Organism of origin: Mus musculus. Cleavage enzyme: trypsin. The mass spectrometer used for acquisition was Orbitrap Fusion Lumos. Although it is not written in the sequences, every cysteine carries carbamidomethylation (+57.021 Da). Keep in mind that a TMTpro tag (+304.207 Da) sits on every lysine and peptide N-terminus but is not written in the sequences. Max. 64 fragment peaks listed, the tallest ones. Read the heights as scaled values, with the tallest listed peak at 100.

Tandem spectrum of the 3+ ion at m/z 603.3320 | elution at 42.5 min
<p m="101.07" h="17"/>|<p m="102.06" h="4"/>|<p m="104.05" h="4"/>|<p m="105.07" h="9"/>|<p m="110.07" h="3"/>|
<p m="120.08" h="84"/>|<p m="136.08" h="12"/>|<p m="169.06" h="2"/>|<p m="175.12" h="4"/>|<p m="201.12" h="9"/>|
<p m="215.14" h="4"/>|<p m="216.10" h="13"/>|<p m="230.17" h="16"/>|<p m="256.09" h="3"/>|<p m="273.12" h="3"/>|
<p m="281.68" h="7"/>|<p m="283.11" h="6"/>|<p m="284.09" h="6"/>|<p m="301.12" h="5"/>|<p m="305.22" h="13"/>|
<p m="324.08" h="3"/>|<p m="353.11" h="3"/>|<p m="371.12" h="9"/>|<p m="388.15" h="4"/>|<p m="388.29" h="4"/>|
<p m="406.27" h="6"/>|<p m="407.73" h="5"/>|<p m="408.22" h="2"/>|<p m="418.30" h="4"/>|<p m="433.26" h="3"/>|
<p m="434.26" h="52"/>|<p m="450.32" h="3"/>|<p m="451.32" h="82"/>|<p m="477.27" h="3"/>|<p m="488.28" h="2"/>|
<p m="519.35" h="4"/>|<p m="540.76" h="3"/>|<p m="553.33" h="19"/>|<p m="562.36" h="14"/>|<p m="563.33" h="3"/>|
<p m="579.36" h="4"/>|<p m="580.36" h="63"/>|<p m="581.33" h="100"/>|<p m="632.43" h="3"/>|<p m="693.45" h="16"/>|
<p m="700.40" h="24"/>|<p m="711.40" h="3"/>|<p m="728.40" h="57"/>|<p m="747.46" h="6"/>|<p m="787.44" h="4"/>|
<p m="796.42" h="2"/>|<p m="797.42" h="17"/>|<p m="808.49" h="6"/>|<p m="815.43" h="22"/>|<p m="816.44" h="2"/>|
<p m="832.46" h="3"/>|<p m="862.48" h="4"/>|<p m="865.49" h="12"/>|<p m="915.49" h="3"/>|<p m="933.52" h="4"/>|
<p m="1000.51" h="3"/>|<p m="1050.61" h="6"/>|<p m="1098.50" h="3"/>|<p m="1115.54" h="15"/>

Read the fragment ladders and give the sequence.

Since the precursor at m/z 603.3320 has charge 3+, its neutral mass is 1806.974 Da.

For the y series, read from the C-terminus and start from water plus a proton (19.018):
y1 451.32: +432.30 = K(+304.21)
y2 580.36: +129.04 = E
y3 693.45: +113.09 = L/I
y4 808.49: +115.04 = D
y5 865.49: +57.00 = G
Interval from the last y ion to the full peptide (MH+): 942.49 = a stretch that the mass alone does not identify

The b ladder begins at 1.007 (a proton) and is read from the N-terminus:
b1 434.26: +433.25 = E with the terminal +304.21
b2 581.33: +147.07 = F
b3 728.40: +147.07 = F
b4 815.43: +87.03 = S
b6 1000.51: +185.08 = maybe A + N, or G + Q; order not shown
b7 1115.54: +115.03 = D
End of the b ladder to MH+ - H2O: 674.43 = a stretch that the mass alone does not identify

Between the cleavages of b 815.43 and y 865.49, by the precursor mass: 128.07 = Q

The peptide assignment is EFFSQGDLEK, for which the calculated mass is 1806.965 Da. The ladders do not distinguish L from I.

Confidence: 99%
Fragment assignments: 451.32 is y_1; 580.36 is y_2; 693.45 is y_3; 808.49 is y_4; 865.49 is y_5; 433.26 is y_5^2+; 434.26 is b_1; 581.33 is b_2; 728.40 is b_3; 815.43 is b_4; 1000.51 is b_6; 1115.54 is b_7; 562.36 is y_2-H2O; 281.68 is y_2-H2O^2+; 488.28 is y_6-H2O^2+; 797.42 is b_4-H2O; 1098.50 is b_7-NH3; 406.27 is a_1; 553.33 is a_2; 700.40 is a_3; 787.44 is a_4; 216.10 is int. SQ; 273.12 is int. SQG; 301.12 is int. QGD; 388.15 is int. SQGD; 101.07 is imm(Q); 102.06 is imm(E); 120.08 is imm(F); 305.22 is intact tag